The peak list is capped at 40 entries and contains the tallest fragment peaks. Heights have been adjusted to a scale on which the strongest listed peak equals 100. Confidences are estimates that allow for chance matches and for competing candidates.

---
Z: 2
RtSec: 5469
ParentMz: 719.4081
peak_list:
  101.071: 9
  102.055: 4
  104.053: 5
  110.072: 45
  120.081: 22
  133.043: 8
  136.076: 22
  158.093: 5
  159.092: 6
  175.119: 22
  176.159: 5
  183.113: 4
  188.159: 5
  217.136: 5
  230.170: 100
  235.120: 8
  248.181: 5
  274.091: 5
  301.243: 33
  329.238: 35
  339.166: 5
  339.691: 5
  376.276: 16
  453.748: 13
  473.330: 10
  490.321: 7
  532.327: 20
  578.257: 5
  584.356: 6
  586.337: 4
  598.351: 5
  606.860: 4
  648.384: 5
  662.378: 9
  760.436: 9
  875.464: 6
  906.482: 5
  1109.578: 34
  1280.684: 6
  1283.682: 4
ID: (+229.16)-VPHDLDMLLR
Confidence: almost certain, 99%
Mods: a TMT 6/10/11-plex tag on the N-terminus
Molecular formula: C61[13C]4H109N16[15N]O17S
Calculated monoisotopic mass: 1436.8013 Da
Mass error: +0.3 ppm
Intensity explained: 65%
Backbone bonds with an ion: 5 of 9
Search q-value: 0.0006
From protein: Phospholipid transfer protein (PLTP, A0A8C0Q570)
Location: 295-304
Stretches of unproven order: P2-H3, L5-D6, M7-L9
Fragment assignments:
immonium M: 104.053
immonium H: 110.072
y1-NH3: 158.093
y1: 175.119
intact tag: 230.170
internal PH: 235.120
a1: 301.243
b1: 329.238
b6++: 453.748
y4: 532.327
internal PHDLD: 578.257
y6: 760.436
y7: 875.464
b6: 906.482
y9: 1109.578

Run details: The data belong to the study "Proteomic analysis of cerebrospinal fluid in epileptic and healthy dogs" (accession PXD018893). The sample analysed here came from Canis lupus familiaris. Cerebrospinal fluid proteomes of healthy dogs, dogs with idiopathic epilepsy with or without antiepileptic medication, and dogs with seizures due to structural brain abnormalities were compared. Individual samples were TMT-labelled and multiplexed with a pooled internal standard. Sample conditions: material: cerebrospinal fluid. Protein digestion was performed with trypsin. Instrument of acquisition: Q Exactive Plus.